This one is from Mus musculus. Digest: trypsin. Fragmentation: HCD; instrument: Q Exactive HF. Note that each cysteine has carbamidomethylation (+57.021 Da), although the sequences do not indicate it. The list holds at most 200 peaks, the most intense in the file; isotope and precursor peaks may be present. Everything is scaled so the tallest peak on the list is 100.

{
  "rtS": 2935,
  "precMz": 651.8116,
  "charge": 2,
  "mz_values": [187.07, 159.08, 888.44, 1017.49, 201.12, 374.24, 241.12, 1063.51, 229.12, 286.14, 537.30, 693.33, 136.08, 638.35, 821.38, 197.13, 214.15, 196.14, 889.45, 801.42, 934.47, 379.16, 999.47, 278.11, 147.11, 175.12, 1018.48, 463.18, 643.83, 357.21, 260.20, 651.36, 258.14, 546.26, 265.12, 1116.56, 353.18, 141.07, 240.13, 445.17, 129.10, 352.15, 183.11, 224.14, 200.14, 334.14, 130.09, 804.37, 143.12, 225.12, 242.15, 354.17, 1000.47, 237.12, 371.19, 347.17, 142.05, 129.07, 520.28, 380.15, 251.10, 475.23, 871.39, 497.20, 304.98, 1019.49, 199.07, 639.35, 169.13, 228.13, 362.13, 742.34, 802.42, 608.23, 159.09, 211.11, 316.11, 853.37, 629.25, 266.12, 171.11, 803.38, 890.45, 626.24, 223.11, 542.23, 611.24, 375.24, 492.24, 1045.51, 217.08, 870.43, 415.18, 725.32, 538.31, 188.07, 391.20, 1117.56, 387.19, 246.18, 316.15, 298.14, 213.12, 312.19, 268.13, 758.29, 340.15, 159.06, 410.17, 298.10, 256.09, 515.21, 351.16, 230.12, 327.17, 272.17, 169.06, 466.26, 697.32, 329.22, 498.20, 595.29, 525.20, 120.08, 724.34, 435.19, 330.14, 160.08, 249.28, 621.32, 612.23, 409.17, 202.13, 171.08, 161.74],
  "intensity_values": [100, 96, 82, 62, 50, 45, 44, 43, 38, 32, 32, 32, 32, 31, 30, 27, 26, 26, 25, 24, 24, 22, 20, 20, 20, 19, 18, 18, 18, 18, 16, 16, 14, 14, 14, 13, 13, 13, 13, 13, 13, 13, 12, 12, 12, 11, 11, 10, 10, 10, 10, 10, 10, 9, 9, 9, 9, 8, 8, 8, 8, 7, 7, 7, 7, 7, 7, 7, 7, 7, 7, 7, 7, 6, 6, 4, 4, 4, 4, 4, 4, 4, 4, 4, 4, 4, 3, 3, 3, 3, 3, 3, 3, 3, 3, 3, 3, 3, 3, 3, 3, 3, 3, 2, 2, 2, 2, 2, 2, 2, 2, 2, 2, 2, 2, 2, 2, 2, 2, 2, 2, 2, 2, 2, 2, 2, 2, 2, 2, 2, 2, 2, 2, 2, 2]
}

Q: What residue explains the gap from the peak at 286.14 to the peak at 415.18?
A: Gap 129.04: glutamate (E), residue mass 129.04.

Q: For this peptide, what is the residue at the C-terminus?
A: Lysine, i.e. K.

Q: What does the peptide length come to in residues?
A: 11 residues.

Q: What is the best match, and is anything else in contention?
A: N(deam)AVESYTYNIK - firm, 98%

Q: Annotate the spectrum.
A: [(129.10, "y(1)-H2O"), (130.09, "y(1)-NH3"), (136.08, "imm(Y)"), (143.12, "AV-CO internal"), (147.11, "y(1)"), (159.08, "a(2)"), (160.08, "a(2) iso1"), (169.06, "b(2)-H2O"), (171.11, "AV internal"), (187.07, "b(2)"), (188.07, "b(2) iso1"), (199.07, "ES-H2O internal"), (200.14, "NI-CO internal"), (201.12, "VE-CO internal"), (202.13, "VE-CO internal iso1"), (211.11, "VE-H2O internal"), (217.08, "ES internal"), (223.11, "SY-CO internal"), (228.13, "NI internal"), (229.12, "VE internal"), (230.12, "VE internal iso1"), (237.12, "YT-CO internal"), (251.10, "SY internal"), (258.14, "a(3)"), (260.20, "y(2)"), (265.12, "YT internal"), (266.12, "YT internal iso1"), (268.13, "b(3)-H2O"), (278.11, "YN internal"), (286.14, "b(3)"), (298.14, "VES-H2O internal"), (316.15, "VES internal"), (334.14, "SYT-H2O internal"), (352.15, "SYT internal"), (357.21, "y(3)-NH3"), (374.24, "y(3)"), (375.24, "y(3) iso1"), (379.16, "TYN internal"), (387.19, "a(4)"), (391.20, "YNI internal"), (415.18, "b(4)"), (515.21, "SYTY internal"), (520.28, "y(4)-NH3"), (537.30, "y(4)"), (538.31, "y(4) iso1"), (542.23, "YTYN internal"), (621.32, "y(5)-NH3"), (638.35, "y(5)"), (639.35, "y(5) iso1"), (801.42, "y(6)"), (802.42, "y(6) iso1"), (870.43, "y(7)-H2O"), (888.44, "y(7)"), (889.45, "y(7) iso1"), (890.45, "y(7) iso2"), (999.47, "y(8)-H2O"), (1000.47, "y(8)-H2O iso1"), (1017.49, "y(8)"), (1018.48, "y(8) iso1"), (1019.49, "y(8) iso2"), (1116.56, "y(9)"), (1117.56, "y(9) iso1")]

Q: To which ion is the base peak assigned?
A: The peak at m/z 187.07 belongs to b(2), i.e. the first 2 residues (NA), charge 1+.

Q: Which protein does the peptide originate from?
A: Heat shock-related 70 kDa protein 2 (Hspa2, P17156), residues 543 to 553 (not unique: other genes encoding it, 1).

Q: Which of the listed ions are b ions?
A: b2, b3 and b4.